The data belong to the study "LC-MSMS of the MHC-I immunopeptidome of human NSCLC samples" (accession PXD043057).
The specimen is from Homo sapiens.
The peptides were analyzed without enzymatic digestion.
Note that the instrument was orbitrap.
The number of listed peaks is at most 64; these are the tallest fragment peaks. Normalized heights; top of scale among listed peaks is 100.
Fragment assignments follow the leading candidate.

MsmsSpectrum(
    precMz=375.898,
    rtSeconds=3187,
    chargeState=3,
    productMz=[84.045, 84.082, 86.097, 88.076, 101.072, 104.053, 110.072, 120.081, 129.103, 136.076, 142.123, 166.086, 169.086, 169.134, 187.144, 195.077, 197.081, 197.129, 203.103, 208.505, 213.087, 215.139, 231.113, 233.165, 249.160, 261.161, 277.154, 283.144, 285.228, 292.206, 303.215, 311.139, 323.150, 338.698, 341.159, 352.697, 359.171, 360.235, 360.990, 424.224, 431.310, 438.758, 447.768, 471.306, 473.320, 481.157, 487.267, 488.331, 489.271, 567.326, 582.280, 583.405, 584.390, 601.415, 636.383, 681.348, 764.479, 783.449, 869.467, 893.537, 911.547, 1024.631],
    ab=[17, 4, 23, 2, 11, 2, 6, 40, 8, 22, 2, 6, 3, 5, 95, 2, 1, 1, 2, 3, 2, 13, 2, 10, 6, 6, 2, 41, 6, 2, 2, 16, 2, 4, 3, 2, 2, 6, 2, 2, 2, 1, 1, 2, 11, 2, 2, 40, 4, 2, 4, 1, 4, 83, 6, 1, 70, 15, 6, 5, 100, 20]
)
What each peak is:
84.082: imm K-17
86.097: imm L/I
120.081: imm F
129.103: y1-18
136.076: imm Y
187.144: a2
197.129: b2-18
215.139: b2
233.165: internal-LF-28
249.160: internal-YL-28
261.161: internal-LF
277.154: internal-YL
283.144: internal-FY-28
303.215: y2
311.139: internal-FY
424.224: internal-LFY
431.310: y3
447.768: y7-17^2
471.306: y4-17
488.331: y4
584.390: y5-17
601.415: y5
764.479: y6
911.547: y7
1024.631: y8
Plausible peptides:
1) TLFYLGKRK (99%)
Modifications: none | Matched intensity: 80% | Backbone bonds with an ion: 7 of 8 | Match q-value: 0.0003 | Taxon: Homo sapiens | Measured neutral mass: 1124.672 Da